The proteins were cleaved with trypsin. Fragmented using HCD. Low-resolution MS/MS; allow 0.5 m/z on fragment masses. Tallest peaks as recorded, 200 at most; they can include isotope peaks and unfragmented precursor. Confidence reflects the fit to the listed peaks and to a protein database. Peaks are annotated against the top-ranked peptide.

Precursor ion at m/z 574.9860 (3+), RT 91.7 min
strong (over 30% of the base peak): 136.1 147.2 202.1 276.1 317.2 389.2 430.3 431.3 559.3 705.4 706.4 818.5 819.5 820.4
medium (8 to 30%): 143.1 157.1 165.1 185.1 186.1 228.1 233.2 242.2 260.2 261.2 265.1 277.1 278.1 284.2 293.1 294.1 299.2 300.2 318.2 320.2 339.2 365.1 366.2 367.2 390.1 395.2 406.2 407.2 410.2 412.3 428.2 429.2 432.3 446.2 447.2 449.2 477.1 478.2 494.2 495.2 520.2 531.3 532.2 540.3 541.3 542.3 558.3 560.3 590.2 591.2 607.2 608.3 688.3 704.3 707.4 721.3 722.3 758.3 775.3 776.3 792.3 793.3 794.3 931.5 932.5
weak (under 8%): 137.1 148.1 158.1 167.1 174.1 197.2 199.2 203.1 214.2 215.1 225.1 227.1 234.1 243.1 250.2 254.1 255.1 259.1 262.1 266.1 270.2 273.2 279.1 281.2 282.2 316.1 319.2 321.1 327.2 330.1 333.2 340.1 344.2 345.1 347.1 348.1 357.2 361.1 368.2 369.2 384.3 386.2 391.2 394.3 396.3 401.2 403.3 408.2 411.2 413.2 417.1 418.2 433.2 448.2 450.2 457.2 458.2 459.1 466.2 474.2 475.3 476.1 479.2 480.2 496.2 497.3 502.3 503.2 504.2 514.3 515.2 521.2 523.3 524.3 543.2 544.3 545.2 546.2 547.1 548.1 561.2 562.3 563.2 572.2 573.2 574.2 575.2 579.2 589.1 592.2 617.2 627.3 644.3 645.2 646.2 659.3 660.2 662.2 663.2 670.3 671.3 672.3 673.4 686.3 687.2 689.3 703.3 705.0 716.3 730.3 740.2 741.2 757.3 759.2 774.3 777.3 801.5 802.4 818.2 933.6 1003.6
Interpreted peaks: 705.4 -> y(6), 818.5 -> y(7) or y(14)^2+, 430.3 -> y(4), 202.1 -> b(2), 317.2 -> y(3), 559.3 -> y(10)^2+, 147.2 -> y(1), 136.1 -> Imm-Y, 299.2 -> y(3)-18, 541.3 -> y(5)-17, 792.3 -> b(7), 558.3 -> y(5), 494.2 -> b(4), 365.1 -> b(3), 477.1 -> b(4)-17, 412.3 -> y(4)-18, 242.2 -> y(2)-18, 260.2 -> y(2), 704.3 -> b(6)-17 or b(12)^2+, 540.3 -> y(5)-18, 590.2 -> b(5)-17, 607.2 -> b(5), 721.3 -> b(6), 931.5 -> y(8)
Leading candidate: SNYELNAILFQLGIK - 0.99
Molecular formula: C80H127N19O23
Calculated mass: 1721.9352 Da
Precursor error: +0.6 ppm
Backbone bonds with an ion: 12 of 14